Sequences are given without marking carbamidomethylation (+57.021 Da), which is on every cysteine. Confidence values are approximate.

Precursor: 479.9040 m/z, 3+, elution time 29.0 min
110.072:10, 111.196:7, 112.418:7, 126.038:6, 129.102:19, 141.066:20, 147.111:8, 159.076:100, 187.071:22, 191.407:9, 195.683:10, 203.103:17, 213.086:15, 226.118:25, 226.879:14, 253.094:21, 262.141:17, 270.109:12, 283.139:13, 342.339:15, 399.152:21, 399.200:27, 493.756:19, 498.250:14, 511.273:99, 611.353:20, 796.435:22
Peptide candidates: {"DATEPQGQLVHDK": "99%"}
Modified residues: none
Molecular formula: C60H96N18O23
Calculated monoisotopic mass: 1436.6896 Da
Bond coverage: 7 of 12
Protein match: Carbonyl reductase [NADPH] 3 (CBR3, O75828)
Location: 260-272
Precursor neutral mass: 1436.690 Da
Order not fixed by the main ion series: D1-A2, T3-E4, P5-Q6, G7-Q8, L9-V10
Fragment ions: {"imm H": 110.072, "y1-H2O": 129.102, "y1": 147.111, "a2": 159.076, "b2": 187.071, "int(PQ)": 226.118, "int(HD)": 253.094, "y2": 262.141, "b3-H2O": 270.109, "int(PQG)": 283.139, "b4-H2O": 399.152, "y3": 399.200, "y9++": 511.273, "y5": 611.353, "y7": 796.435}

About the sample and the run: The sample was taken from Homo sapiens. Precursors were fragmented using HCD.